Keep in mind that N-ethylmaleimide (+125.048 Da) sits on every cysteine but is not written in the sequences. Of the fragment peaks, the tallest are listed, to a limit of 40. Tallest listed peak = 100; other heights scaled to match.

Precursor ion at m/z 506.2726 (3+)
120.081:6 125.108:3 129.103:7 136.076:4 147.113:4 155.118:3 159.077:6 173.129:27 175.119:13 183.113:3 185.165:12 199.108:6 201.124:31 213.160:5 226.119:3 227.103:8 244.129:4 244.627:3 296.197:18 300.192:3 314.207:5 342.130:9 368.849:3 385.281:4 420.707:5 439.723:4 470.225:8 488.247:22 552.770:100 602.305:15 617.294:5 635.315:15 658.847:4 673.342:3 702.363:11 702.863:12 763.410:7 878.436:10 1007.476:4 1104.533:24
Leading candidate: LSLVPEDKFPTDR
Estimated confidence: very high, 99%
Competing matches: none close
PTMs: none
Molecular formula: C68H109N17O22
Share of listed intensity explained: 90%
Bonds covered: 10 of 12
Protein: RNA helicase aquarius (salsa, Q7KSN8)
Taxon: Drosophila melanogaster
Stretches of unproven order: P10-D12
Explained peaks:
120.081 6 immonium F
125.108 3 unknown
129.103 7 unknown
136.076 4 unknown
147.113 4 unknown
155.118 3 unknown
159.077 6 unknown
173.129 27 a2
175.119 13 y1
183.113 3 b2-H2O
185.165 12 internal-LV-CO
199.108 6 internal-PT
201.124 31 b2
213.160 5 internal-LV
226.119 3 unknown
227.103 8 internal-PE
244.129 4 internal-DK
244.627 3 y4 2+
296.197 18 b3-H2O
300.192 3 internal-SLV
314.207 5 b3
342.130 9 internal-PED
368.849 3 unknown
385.281 4 unknown
420.707 5 unknown
439.723 4 y7 2+
470.225 8 internal-PEDK
488.247 22 y4
552.770 100 y9 2+
602.305 15 y10 2+
617.294 5 internal-PEDKF
635.315 15 y5
658.847 4 y11 2+
673.342 3 unknown
702.363 11 y12 2+
702.863 12 y12 2+ M+1
763.410 7 y6
878.436 10 y7
1007.476 4 y8
1104.533 24 y9

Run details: Biological source: Drosophila melanogaster. Conditions of this sample: strain: S2R+; material: cells; genotype: control knockdown (lacZ dsRNA). Peptides were generated by digestion with trypsin. Fragment spectra were generated by HCD and measured on Q Exactive Plus.